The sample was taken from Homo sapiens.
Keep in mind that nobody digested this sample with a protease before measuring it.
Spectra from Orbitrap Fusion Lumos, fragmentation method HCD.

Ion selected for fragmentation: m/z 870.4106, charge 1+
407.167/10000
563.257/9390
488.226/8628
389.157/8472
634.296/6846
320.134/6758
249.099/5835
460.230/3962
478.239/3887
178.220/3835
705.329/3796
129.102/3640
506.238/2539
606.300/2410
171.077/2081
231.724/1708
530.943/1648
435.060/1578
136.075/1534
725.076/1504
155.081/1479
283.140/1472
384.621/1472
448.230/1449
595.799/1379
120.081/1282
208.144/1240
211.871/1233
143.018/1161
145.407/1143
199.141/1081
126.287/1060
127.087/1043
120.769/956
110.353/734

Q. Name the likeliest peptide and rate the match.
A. (-17.03)-QHASVGAAF (prob. 99%)

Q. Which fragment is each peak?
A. 249.099 -> b2, 320.134 -> b3, 407.167 -> b4, 506.238 -> b5, 563.257 -> b6, 634.296 -> b7, 705.329 -> b8, 389.157 -> b4-H2O, 488.226 -> b5-H2O, 478.239 -> a5, 606.300 -> a7, 120.081 -> immonium F